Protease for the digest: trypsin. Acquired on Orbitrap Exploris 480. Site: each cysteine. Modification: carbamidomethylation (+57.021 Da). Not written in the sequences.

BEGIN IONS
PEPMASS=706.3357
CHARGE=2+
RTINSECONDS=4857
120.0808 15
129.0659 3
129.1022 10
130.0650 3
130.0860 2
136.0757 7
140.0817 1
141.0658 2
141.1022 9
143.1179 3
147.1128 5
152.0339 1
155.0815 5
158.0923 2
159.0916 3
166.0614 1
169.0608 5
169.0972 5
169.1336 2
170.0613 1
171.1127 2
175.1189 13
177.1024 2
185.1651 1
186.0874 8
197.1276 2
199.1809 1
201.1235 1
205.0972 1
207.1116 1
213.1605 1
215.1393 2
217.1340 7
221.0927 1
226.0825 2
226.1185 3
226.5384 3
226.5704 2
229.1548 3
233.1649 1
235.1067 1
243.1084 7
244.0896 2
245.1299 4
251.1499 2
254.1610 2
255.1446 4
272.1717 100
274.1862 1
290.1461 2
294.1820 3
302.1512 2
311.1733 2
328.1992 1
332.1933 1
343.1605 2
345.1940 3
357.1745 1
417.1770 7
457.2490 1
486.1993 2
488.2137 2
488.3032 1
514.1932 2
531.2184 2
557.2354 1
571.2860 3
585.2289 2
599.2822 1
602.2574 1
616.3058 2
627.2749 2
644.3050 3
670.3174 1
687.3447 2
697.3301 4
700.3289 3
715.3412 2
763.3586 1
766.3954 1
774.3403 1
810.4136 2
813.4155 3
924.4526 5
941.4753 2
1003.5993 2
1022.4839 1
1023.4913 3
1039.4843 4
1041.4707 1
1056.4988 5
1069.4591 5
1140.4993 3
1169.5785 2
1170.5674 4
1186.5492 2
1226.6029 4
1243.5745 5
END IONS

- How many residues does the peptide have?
  12 residues long.

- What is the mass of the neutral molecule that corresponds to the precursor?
  M = (m/z − 1.00728) × 2 = 1410.657 Da.

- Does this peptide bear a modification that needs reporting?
  Negative.

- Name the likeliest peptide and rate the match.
  APGFDNLFYDPR
Assignment confidence: 0.99

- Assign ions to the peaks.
  120.0808,imm F
136.0757,imm Y
141.1022,a2
155.0815,internal-PG
158.0923,y1-NH3
169.0972,b2
175.1189,y1
177.1024,internal-GF-CO
205.0972,internal-GF
226.1185,b3
254.1610,y2-H2O
255.1446,y2-NH3
272.1717,y2
302.1512,internal-PGF
343.1605,internal-DNL
417.1770,internal-PGFD
488.2137,b5
531.2184,internal-PGFDN
585.2289,b6-NH3
602.2574,b6
644.3050,internal-PGFDNL
687.3447,a7
697.3301,y5
715.3412,b7
810.4136,y6
924.4526,y7
1039.4843,y8
1140.4993,b10
1186.5492,y9
1243.5745,y10